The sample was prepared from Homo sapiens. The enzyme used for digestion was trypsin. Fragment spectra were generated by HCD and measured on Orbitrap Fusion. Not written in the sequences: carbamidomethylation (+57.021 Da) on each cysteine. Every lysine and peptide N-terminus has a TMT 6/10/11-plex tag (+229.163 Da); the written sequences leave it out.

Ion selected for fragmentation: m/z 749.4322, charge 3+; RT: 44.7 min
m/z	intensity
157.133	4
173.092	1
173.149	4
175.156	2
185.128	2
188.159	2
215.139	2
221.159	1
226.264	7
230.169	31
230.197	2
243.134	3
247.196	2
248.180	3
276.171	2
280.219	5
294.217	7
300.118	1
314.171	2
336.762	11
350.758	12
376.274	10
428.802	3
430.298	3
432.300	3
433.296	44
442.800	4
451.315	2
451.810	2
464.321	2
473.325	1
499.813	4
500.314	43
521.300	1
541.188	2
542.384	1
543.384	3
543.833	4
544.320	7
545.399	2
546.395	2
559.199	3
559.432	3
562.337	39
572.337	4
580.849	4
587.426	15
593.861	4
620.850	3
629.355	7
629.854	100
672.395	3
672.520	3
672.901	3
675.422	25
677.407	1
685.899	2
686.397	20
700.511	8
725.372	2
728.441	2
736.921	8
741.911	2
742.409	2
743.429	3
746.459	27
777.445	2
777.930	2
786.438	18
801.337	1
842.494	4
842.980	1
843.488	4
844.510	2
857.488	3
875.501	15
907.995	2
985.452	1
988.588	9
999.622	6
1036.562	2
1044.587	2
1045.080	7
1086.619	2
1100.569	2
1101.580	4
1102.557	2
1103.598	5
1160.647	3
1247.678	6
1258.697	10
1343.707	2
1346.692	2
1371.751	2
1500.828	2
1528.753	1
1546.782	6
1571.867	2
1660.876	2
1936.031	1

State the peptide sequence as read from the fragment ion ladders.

Given a precursor m/z of 749.4322 and a charge of 3+, the neutral mass equals 2245.275 Da.

Take water plus a proton (19.018) as the start and read the y series from the C-terminus:
y1 376.274: +357.256 = K(+229.16)
y2 433.296: +57.022 = G
y3 562.337: +129.041 = E
y4 675.422: +113.085 = L/I
y5 746.459: +71.037 = A
y6 875.501: +129.042 = E
y7 988.588: +113.087 = L/I
y? 1247.678: +259.090 = a gap, perhaps C(+57.02) + V, or M + Q
y? 1546.782: +299.104 = an unread stretch
Whole peptide (MH+) minus the last y ion: 699.50 = a gap, perhaps K(+229.16) + L/I, after taking off the terminal +229.16

b ions in order from the N-terminus, measured from a proton (1.007):
b1 587.426: +586.419 = K(+229.16) with the terminal +229.16
b2 700.511: +113.085 = L/I
b? 999.622: +299.111 = an unread stretch
b? 1258.697: +259.075 = an unread stretch
b? 1500.828: +242.131 = a gap, perhaps E + L/I
b? 1571.867: +71.039 = A

Sequence with mass gaps: KL<gap 299.111><gap 259.075>LEALEGK. Read L as L or I.

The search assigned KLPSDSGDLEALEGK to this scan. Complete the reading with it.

299.111 Da is PSD, whose residues add up to 299.112.
259.075 Da is SGD, whose residues add up to 259.080.
Calculated mass 2245.277 Da; observed 2245.275 Da.

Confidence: secure, 99%
Fragment annotation:
ion	m/z
y1+	376.274
y2+	433.296
y3+	562.337
y4+	675.422
y5+	746.459
y6+	875.501
y7+	988.588
y10+	1247.678
y12++	725.372
y13+	1546.782
b1+	587.426
b1++	294.217
b2+	700.511
b2++	350.758
b4++	442.800
b5+	999.622
b5++	500.314
b6++	543.833
b7++	572.337
b8+	1258.697
b8++	629.854
b9++	686.397
b10+	1500.828
b11+	1571.867
b11++	786.438
b12++	842.980
y5-H2O+	728.441
y6-H2O+	857.488
y13-H2O+	1528.753
b8-H2O++	620.850
b10-H2O++	741.911
b10-NH3++	742.409
b11-NH3++	777.930
a1+	559.432
a2+	672.520
precursor-H2O+++	743.429
internal AL-CO	157.133
internal AL	185.128
internal LE-CO	215.139
internal LE	243.134
internal PSD	300.118
internal LEA	314.171
internal PSDSGD	559.199
tag ion	230.169